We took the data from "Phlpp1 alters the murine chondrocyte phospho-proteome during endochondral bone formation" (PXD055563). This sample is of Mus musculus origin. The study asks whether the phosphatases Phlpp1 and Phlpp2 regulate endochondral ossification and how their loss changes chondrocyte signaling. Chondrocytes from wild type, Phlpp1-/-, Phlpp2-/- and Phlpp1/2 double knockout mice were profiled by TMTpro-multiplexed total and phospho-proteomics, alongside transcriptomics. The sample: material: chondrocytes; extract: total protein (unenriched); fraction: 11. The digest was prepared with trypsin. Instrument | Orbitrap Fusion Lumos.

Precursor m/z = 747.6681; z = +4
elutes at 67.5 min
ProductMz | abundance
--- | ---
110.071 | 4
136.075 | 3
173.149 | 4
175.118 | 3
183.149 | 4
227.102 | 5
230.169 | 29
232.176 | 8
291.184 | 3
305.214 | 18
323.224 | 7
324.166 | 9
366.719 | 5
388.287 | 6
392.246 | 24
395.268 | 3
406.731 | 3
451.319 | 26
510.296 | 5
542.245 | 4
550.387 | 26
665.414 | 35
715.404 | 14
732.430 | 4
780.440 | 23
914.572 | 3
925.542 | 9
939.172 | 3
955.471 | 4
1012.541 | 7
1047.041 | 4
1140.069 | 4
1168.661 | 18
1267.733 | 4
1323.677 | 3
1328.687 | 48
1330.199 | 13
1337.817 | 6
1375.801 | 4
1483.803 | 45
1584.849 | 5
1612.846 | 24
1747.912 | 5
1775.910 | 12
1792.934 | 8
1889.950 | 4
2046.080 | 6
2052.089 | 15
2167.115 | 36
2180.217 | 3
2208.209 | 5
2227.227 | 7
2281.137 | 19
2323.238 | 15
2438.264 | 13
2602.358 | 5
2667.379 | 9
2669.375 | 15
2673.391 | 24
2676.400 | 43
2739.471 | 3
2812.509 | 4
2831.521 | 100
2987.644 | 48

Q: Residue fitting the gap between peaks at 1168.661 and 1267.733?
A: The gap is 99.072, which matches valine (V), residue mass 99.068.

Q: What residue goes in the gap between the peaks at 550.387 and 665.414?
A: Spacing 115.027 -> aspartate (D), residue mass 115.027.

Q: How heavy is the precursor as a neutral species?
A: 2986.643 Da, where the mass equals 4 times (m/z − 1.00728).

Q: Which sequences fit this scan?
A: (tmtpro)-SPSRPLPEVTDEYK(tmtpro)N(deam)DVK(tmtpro) 99%

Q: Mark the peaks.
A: 136.075 is imm Y, 305.214 is tag ion, 366.719 is b4^2+, 392.246 is b1, 406.731 is b5-17^2+, 451.319 is y1, 542.245 is PEVTD internal, 550.387 is y2, 665.414 is y3, 715.404 is b4-17, 732.430 is b4, 780.440 is y4, 925.542 is b6-17, 1168.661 is b8, 1267.733 is b9, 1375.801 is y6, 1483.803 is b11, 1584.849 is a12, 1612.846 is b12, 1747.912 is a13, 1775.910 is b13, 2046.080 is y12, 2180.217 is a14, 2208.209 is b14, 2323.238 is b15, 2438.264 is b16, 2987.644 is precursor

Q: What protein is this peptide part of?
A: Lupus La protein homolog (Ssb, P32067), residues 92 to 109.

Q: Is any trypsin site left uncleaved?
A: No cut occurred after K14, so the count is 1.

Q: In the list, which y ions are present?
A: y1, y2, y3, y4, y6 and y12.

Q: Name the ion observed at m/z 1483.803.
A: The peak at m/z 1483.803 comes from b11, that is, the first 11 residues (SPSRPLPEVTD), charge 1+.